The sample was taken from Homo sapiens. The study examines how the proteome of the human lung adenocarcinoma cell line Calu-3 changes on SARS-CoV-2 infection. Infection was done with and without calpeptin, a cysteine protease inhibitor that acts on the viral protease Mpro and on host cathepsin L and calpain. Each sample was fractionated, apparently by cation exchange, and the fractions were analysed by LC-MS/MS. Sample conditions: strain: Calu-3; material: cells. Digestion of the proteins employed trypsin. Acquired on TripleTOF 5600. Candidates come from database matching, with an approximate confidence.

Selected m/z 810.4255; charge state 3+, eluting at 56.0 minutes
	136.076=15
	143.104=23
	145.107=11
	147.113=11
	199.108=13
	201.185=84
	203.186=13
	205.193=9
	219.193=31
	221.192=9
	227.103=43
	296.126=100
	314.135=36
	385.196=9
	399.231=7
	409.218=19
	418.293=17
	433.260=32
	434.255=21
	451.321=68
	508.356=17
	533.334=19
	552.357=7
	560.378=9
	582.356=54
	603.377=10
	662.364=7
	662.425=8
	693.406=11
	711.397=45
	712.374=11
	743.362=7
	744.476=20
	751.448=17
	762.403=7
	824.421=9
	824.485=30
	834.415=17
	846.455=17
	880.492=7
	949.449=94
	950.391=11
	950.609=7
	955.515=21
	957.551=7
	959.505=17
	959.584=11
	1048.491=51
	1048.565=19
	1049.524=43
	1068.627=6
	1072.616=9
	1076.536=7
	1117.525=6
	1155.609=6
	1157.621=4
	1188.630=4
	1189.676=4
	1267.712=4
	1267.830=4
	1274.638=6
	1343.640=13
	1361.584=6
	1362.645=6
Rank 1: (+304.21)-EVEGDDVPESIMLEMK(+304.21) 90%
Modified residues: an iTRAQ 8-plex tag on the N-terminus and an iTRAQ 8-plex tag on K16; Chemical formula: C90[13C]14H173N23[15N]2O36S2; Calculated mass: 2428.2327 Da; Matched intensity: 46%; Cleavages seen: 12 of 15; Neutral mass: 2428.255 Da
What each peak is:
y1: 451.321
y2: 582.356
y3: 711.397
y4: 824.485
y5: 955.515
y6: 1068.627
b1: 434.255
b2: 533.334
b3: 662.364
b5: 834.415
b6: 949.449
b7: 1048.491
b10-H2O: 1343.640
int(PES-H2O): 296.126
int(PES): 314.135